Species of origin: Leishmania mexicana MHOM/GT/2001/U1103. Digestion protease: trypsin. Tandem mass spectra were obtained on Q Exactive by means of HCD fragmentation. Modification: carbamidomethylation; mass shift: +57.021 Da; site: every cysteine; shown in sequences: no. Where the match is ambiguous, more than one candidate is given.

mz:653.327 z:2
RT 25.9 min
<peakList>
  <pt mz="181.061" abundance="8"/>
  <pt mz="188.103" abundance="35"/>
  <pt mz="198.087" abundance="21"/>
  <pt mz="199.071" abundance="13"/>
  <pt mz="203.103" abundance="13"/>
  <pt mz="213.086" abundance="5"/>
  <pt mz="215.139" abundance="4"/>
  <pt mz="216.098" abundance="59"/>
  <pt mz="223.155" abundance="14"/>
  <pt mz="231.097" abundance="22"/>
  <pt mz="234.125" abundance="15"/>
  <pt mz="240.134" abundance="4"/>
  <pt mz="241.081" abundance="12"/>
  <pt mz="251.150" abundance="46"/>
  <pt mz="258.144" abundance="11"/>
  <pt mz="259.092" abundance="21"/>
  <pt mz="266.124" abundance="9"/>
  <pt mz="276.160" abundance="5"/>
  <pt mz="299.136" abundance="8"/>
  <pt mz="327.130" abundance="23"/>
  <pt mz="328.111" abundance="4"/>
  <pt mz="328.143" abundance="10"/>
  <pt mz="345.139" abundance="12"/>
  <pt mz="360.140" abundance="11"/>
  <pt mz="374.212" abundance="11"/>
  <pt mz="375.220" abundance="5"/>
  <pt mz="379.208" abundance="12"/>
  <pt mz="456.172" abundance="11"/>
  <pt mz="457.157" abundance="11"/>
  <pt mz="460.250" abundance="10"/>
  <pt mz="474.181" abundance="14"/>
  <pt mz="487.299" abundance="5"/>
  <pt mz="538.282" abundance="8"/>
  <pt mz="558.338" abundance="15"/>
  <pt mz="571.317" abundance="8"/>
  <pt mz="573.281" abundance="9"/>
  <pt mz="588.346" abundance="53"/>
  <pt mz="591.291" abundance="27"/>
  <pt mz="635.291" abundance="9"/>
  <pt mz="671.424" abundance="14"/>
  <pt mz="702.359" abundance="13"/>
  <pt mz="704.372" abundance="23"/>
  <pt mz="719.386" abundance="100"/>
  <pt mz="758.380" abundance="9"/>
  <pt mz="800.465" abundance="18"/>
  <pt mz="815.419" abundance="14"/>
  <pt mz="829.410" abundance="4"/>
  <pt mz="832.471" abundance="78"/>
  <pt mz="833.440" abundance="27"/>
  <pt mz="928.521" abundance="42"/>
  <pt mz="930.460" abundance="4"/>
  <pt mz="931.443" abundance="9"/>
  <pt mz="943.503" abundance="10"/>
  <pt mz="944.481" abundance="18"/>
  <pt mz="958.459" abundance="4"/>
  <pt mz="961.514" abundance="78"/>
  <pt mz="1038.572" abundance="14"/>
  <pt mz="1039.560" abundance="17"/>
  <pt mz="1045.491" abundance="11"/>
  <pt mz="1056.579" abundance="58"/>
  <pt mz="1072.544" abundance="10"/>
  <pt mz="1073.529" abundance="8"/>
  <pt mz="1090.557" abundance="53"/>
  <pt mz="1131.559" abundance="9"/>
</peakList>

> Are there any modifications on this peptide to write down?
None to report.

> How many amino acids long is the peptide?
Its length is 11 residues.

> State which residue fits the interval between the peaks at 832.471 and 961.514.
Spacing 129.043 -> glutamate (E), residue mass 129.043.

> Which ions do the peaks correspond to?
276.160 is y2; 375.220 is y3; 588.346 is y5; 719.386 is y6; 832.471 is y7; 961.514 is y8; 1090.557 is y9; 216.098 is b2; 345.139 is b3; 474.181 is b4; 258.144 is y2-18; 571.317 is y5-17; 702.359 is y6-17; 943.503 is y8-18; 944.481 is y8-17; 1072.544 is y9-18; 1073.529 is y9-17; 198.087 is b2-18; 199.071 is b2-17; 327.130 is b3-18; 328.111 is b3-17; 456.172 is b4-18; 457.157 is b4-17; 188.103 is a2; 203.103 is internal-TE-28; 213.086 is internal-TE-18; 231.097 is internal-TE; 241.081 is internal-EE-18; 259.092 is internal-EE; 360.140 is internal-TEE

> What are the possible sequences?
NTEEIMGRVEK, 99%